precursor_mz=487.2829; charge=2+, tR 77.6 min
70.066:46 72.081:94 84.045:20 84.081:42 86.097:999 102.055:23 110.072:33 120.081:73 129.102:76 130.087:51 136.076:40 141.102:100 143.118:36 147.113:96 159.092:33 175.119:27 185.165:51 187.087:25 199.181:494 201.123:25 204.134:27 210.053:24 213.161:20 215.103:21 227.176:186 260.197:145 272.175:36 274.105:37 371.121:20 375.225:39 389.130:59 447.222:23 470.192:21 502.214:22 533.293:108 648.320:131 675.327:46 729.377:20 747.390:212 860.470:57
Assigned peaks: 147.113 y1; 260.197 y2; 375.225 y3; 533.293 y5; 648.320 y6; 747.390 y7; 860.470 y8; 227.176 b2; 129.102 y1-H2O; 130.087 y1-NH3; 729.377 y7-H2O; 199.181 a2; 185.165 internal LV-CO; 213.161 internal LV; 215.103 internal VD; 274.105 internal DGT; 389.130 internal DGTD; 72.081 imm. V; 84.081 imm. K-NH3; 86.097 imm. L/I
Potential peptides: {"ILVDGTDLK": 0.99}
PTMs: none
Molecular formula: C43H76N10O15
Explained intensity: 81%
Cleavages seen: 7 of 8
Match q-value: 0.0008
Protein: ABC transmembrane type-1 domain-containing protein (haf-3, O17895)
Residues: 472-480
Protein's organism: Caenorhabditis elegans
Measured neutral mass: 972.551 Da
Order not shown by the fragments: G5-T6

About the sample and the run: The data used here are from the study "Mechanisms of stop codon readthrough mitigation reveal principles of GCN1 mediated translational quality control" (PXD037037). Organisms in this study: Caenorhabditis elegans and Homo sapiens. Protease for the digest: trypsin. Mass spectrometer: Q Exactive HF. Fragmentation method: HCD.